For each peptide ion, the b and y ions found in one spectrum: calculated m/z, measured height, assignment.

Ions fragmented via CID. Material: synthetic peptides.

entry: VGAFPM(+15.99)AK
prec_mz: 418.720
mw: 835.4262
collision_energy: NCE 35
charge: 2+
msms:
  147.113: 0.040  # y1
  157.097: 0.270  # b2
  218.150: 0.010  # y2
  228.134: 0.220  # b3
  305.157: 0.020  # y5^2
  340.675: 0.080  # y6^2
  365.185: 0.020  # y3
  369.186: 0.020  # y7^2
  375.203: 0.290  # b4
  462.238: 1.000  # y4
  609.307: 0.440  # y5
  619.291: 0.010  # b6
  680.344: 0.550  # y6
  690.328: 0.030  # b7
  737.365: 0.510  # y7

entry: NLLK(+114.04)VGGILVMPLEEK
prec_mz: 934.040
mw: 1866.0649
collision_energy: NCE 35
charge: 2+
msms:
  276.155: 0.010  # y2
  341.218: 0.110  # b3
  405.198: 0.040  # y3
  455.279: 0.110  # b8^2
  511.821: 0.030  # b9^2
  518.282: 0.030  # y4
  561.356: 0.010  # b10^2
  564.820: 0.020  # y10^2
  583.356: 0.110  # b4
  615.335: 0.670  # y5
  626.876: 0.010  # b11^2
  675.402: 0.020  # b12^2
  682.425: 0.260  # b5
  731.944: 0.020  # b13^2
  739.446: 0.050  # b6
  746.375: 0.720  # y6
  763.934: 0.230  # y13^2
  796.468: 0.050  # b7
  820.476: 0.290  # y14^2
  845.444: 0.250  # y7
  860.987: 0.060  # b15^2
  877.018: 0.230  # y15^2
  909.552: 0.270  # b8
  958.528: 0.390  # y8
  1022.636: 0.130  # b9
  1071.612: 0.080  # y9
  1121.704: 0.470  # b10
  1128.633: 0.210  # y10
  1185.655: 1.000  # y11
  1252.745: 0.470  # b11
  1284.723: 0.530  # y12
  1349.797: 0.010  # b12
  1462.881: 0.040  # b13
  1526.861: 0.120  # y13
  1591.924: 0.040  # b14
  1639.945: 0.010  # y14
  1720.967: 0.020  # b15

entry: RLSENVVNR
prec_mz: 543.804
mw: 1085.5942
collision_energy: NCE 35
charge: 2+
msms:
  175.119: 0.406  # y1
  270.192: 0.087  # b2
  289.162: 0.072  # y2
  301.174: 0.014  # y5^2
  350.193: 0.058  # b6^2
  357.224: 0.087  # b3
  388.230: 0.145  # y3
  399.727: 0.029  # b7^2
  456.749: 0.029  # b8^2
  465.754: 0.014  # y8^2
  486.267: 0.652  # b4
  487.299: 0.232  # y4
  600.310: 0.420  # b5
  601.342: 0.985  # y5
  699.378: 0.826  # b6
  730.384: 0.116  # y6
  798.447: 1.000  # b7
  817.416: 0.638  # y7
  912.490: 0.913  # b8
  930.500: 0.942  # y8

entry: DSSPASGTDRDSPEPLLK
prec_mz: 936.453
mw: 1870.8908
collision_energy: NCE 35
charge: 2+
msms:
  458.188: 0.010  # b5
  470.334: 0.250  # y4
  585.312: 0.010  # y10^2
  599.376: 0.020  # y5
  637.268: 0.020  # b13^2
  664.346: 0.030  # y12^2
  696.429: 0.070  # y6
  701.789: 0.030  # b14^2
  707.862: 0.030  # y13^2
  750.316: 0.040  # b15^2
  783.461: 0.270  # y7
  791.907: 0.320  # y15^2
  806.858: 0.080  # b16^2
  818.316: 0.040  # b9
  835.423: 0.090  # y16^2
  863.400: 0.070  # b17^2
  878.939: 1.000  # y17^2
  898.488: 0.030  # y8
  974.417: 0.040  # b10
  1054.589: 0.210  # y9
  1089.444: 0.260  # b11
  1169.616: 0.050  # y10
  1176.476: 0.070  # b12
  1270.664: 0.040  # y11
  1327.685: 0.060  # y12
  1402.572: 0.370  # b14
  1414.717: 0.030  # y13
  1582.807: 0.020  # y15
  1612.708: 0.080  # b16
  1725.793: 0.050  # b17

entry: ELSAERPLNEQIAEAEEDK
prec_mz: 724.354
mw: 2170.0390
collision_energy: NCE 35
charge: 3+
msms:
  243.134: 0.030  # b2
  262.140: 0.030  # y2
  330.166: 0.010  # b3
  391.182: 0.050  # y3
  392.203: 0.010  # b7^2
  396.175: 0.030  # y7^2
  401.203: 0.010  # b4
  452.717: 0.050  # y8^2
  516.746: 0.020  # y9^2
  520.225: 0.120  # y4
  530.246: 0.020  # b5
  570.288: 0.060  # b10^2
  581.267: 0.040  # y10^2
  591.262: 0.240  # y5
  634.318: 0.150  # b11^2
  638.289: 0.090  # y11^2
  686.347: 0.030  # b6
  690.859: 0.240  # b12^2
  694.831: 0.020  # y12^2
  743.357: 0.100  # y13^2
  791.342: 1.000  # y7
  821.408: 0.190  # y14^2
  826.418: 0.040  # b15^2
  885.929: 0.190  # y15^2
  890.939: 0.020  # b16^2
  896.484: 0.070  # b8
  904.426: 0.250  # y8
  921.447: 0.060  # y16^2
  955.461: 0.050  # b17^2
  964.963: 0.770  # y17^2
  1012.974: 0.010  # b18^2
  1021.505: 0.010  # y18^2
  1032.484: 0.070  # y9
  1139.569: 0.010  # b10
  1161.527: 0.020  # y10

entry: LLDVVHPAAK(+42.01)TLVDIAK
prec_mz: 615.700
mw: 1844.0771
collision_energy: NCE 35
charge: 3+
msms:
  227.175: 0.080  # b2
  342.202: 0.040  # b3
  441.271: 0.020  # b4
  446.261: 0.020  # y4
  465.287: 0.010  # y8^2
  500.806: 0.010  # y9^2
  540.339: 0.030  # b5
  543.819: 0.050  # b10^2
  545.329: 0.050  # y5
  584.850: 0.070  # y11^2
  594.343: 0.050  # b11^2
  650.885: 0.030  # b12^2
  653.380: 0.050  # y12^2
  658.413: 0.030  # y6
  677.398: 0.020  # b6
  700.419: 0.010  # b13^2
  702.914: 0.110  # y13^2
  752.448: 0.120  # y14^2
  757.932: 0.010  # b14^2
  759.461: 0.060  # y7
  809.962: 1.000  # y15^2
  849.993: 0.010  # b16^2
  866.504: 0.100  # y16^2
  1168.694: 0.020  # y11

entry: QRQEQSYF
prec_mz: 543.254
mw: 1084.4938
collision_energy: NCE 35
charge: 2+
msms:
  166.086: 0.130  # y1
  285.167: 0.060  # b2
  329.150: 0.240  # y2
  335.667: 0.030  # b5^2
  379.183: 0.130  # b6^2
  413.226: 0.070  # b3
  416.182: 0.130  # y3
  460.715: 1.000  # b7^2
  670.327: 0.340  # b5
  673.283: 0.010  # y5
  757.359: 0.310  # b6
  801.341: 0.040  # y6
  920.422: 0.310  # b7

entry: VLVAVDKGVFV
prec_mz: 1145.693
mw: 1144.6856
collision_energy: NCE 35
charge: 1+
msms:
  383.265: 0.080  # b4
  482.334: 0.090  # b5
  549.340: 0.090  # y5
  597.361: 0.060  # b6
  664.366: 0.090  # y6
  725.456: 0.110  # b7
  763.435: 0.040  # y7
  782.477: 0.260  # b8
  834.472: 0.070  # y8
  881.545: 1.000  # b9
  933.540: 0.040  # y9
  1028.614: 0.540  # b10
  1046.625: 0.060  # y10

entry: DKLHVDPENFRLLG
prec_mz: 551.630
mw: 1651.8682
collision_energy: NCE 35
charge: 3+
msms:
  189.123: 0.020  # y2
  244.129: 0.030  # b2
  297.174: 0.050  # b5^2
  302.207: 0.010  # y3
  354.687: 0.340  # b6^2
  357.213: 0.030  # b3
  360.214: 0.040  # y6^2
  403.214: 0.030  # b7^2
  458.309: 0.110  # y4
  467.735: 0.300  # b8^2
  473.261: 1.000  # y8^2
  494.272: 0.170  # b4
  524.757: 0.160  # b9^2
  530.775: 0.190  # y9^2
  580.309: 0.040  # y10^2
  593.341: 0.120  # b5
  598.291: 0.030  # b10^2
  605.377: 0.130  # y5
  648.838: 0.090  # y11^2
  676.341: 0.040  # b11^2
  705.380: 0.150  # y12^2
  708.367: 0.720  # b6
  719.420: 0.370  # y6
  732.883: 0.440  # b12^2
  789.425: 0.090  # b13^2
  848.462: 0.040  # y7
  934.463: 0.030  # b8
  945.515: 0.190  # y8
  1060.542: 0.030  # y9